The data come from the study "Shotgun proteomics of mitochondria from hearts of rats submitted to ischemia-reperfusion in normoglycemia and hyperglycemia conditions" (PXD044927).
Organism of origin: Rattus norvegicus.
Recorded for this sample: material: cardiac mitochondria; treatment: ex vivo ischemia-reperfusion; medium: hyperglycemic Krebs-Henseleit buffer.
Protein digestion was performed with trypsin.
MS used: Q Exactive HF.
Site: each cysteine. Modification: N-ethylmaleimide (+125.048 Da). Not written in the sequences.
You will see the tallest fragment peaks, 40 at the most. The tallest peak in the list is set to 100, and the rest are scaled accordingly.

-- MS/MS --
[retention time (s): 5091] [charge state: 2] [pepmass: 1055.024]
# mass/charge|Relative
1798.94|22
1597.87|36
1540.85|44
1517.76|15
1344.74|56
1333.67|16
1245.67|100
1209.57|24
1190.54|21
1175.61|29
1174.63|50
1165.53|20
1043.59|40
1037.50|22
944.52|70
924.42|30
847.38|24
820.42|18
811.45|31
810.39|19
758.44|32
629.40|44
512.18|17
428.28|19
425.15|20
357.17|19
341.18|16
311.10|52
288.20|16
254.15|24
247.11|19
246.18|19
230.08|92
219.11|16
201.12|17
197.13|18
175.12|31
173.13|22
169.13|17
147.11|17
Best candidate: YM(+15.99)NSGPVVAMVWEGLNVVK
Posterior probability: 0.99
Other candidates: none found
Monoisotopic mass: 2108.0435 Da
Bonds covered: 13 of 18
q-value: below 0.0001
From protein: Nucleoside diphosphate kinase B (Nme2, P19804)
Residues: 67-85
Protein's organism: Rattus norvegicus
Peak identities: 147.11 y1, 169.13 internal PV-CO, 197.13 internal PV, 246.18 y2, 247.11 b2-CH4SO, 254.15 internal GPV, 311.10 b2, 341.18 internal SGPV, 425.15 b3, 512.18 b4, 629.40 y6, 758.44 y7, 847.38 b8-NH3, 944.52 y8, 1043.59 y9, 1165.53 b11, 1174.63 y10, 1245.67 y11, 1344.74 y12, 1540.85 y14, 1597.87 y15, 1798.94 y17